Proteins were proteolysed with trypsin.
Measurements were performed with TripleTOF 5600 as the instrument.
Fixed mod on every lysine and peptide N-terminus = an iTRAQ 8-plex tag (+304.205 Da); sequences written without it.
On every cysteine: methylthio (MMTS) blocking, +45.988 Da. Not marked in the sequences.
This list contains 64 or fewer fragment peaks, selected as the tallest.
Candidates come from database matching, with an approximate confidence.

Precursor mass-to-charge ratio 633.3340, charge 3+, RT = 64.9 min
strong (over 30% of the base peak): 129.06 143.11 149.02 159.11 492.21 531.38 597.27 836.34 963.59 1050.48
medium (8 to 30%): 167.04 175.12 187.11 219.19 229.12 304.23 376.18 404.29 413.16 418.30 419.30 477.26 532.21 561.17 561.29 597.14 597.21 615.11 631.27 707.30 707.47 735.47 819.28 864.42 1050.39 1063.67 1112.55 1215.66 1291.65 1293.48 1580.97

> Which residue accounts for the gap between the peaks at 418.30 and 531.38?
Gap of 113.08 observed, consistent with residue mass 113.08 for leucine or isoleucine (L/I).

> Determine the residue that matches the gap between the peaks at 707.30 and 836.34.
It works out to 129.04, which fits glutamate (E) (residue mass 129.04).

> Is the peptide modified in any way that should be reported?
No, nothing to report.

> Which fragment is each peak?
{"y1": 175.12, "b1": 418.30, "y4": 492.21, "b2": 531.38, "y6": 707.30, "a4": 707.47, "b4": 735.47, "y7": 836.34, "b6": 963.59}

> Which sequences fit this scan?
LLGFLDVENTPCAR, probability 99%

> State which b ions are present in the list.
b1, b2, b4 and b6.